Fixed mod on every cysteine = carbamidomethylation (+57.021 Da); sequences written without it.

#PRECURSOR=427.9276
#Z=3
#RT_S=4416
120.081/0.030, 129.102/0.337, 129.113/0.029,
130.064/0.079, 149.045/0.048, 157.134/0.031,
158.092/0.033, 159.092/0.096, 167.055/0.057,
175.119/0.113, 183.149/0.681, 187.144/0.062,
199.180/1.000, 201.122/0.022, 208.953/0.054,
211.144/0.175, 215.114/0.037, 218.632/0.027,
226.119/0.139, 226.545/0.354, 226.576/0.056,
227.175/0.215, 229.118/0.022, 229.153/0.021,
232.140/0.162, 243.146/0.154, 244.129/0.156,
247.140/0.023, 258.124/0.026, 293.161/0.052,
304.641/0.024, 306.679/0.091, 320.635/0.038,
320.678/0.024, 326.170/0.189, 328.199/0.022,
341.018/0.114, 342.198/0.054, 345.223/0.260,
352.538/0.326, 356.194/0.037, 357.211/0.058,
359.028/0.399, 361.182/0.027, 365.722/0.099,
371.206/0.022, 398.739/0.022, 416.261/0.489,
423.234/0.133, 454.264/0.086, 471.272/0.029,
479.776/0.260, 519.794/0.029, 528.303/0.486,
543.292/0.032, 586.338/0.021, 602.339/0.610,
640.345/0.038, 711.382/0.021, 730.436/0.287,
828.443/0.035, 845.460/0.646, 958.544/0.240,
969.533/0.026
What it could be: {"LLPLDKWALGR": "99%"}
Modifications: none
Molecular formula: C61H100N16O14
Mass error: +0.4 ppm
Bond coverage: 9 of 10
Protein: Isoleucine--tRNA ligase (ileS, Q9XDB4)
Protein positions: 668-678
Measured neutral mass: 1280.761 Da
Stretches of unproven order: none
Peak labels: 199.180 a2 | 183.149 internal LP-CO | 845.460 y7 | 602.339 y5 | 416.261 y4 | 528.303 y9++ | 352.538 y9+++ | 730.436 y6 | 345.223 y3 | 479.776 y8++ | 958.544 y8 | 227.175 b2 | 326.170 internal PLD | 211.144 internal LP | 232.140 y2 | 244.129 internal DK | 423.234 y7++ | 175.119 y1 | 365.722 y6++ | 159.092 imm W | 454.264 internal PLDK | 357.211 y6-NH3++ | 293.161 y5-NH3++ | 640.345 internal PLDKW | 215.114 y2-NH3 | 828.443 y7-NH3 | 158.092 y1-NH3 | 543.292 internal LDKW | 129.113 imm R | 519.794 y9-NH3++ | 258.124 internal WA | 371.206 internal WAL | 229.118 internal LD | 328.199 y3-NH3 | 201.122 internal LD-CO | 711.382 internal PLDKWA

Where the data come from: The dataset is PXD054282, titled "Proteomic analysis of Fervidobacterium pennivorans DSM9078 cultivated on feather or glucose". The biological material was derived from Fervidobacterium pennivorans DSM 9078. Sample details: strain: DSM 9078; genome: CP003260. Protein digestion was performed with trypsin. Mass spectrometer used: Orbitrap Exploris 480.